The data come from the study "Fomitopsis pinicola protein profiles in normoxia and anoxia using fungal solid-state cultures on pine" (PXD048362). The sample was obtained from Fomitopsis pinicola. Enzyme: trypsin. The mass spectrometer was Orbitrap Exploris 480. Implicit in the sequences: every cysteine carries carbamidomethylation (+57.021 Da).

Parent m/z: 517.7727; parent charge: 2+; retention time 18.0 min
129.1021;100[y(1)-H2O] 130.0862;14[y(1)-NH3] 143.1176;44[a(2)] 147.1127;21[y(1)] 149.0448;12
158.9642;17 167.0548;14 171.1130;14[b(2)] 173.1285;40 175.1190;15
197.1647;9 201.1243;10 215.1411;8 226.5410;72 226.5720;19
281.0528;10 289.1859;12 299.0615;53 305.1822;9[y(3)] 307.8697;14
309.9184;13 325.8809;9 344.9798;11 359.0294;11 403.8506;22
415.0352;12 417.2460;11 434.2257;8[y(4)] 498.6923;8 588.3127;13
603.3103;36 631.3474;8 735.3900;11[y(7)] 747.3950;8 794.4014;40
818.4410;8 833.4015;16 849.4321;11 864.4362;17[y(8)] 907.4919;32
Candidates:
* AVESTIEGTK | confident, 99%
Mods: none; Elemental formula: C43H75N11O18; Matched intensity: 29%; Bonds covered: 5 of 9; Source protein: Uncharacterized protein (FOMPIDRAFT_1038295, S8DTN6); Stretches of unproven order: A1-V2, S4-I6, G8-T9
Likely also present: KLYDVQAAK, 2+, precursor 518.30. Ions: y(3) 289.1859, y(4) 417.2460, y(7) 794.4014, b(7) 818.4410, y(8) 907.4919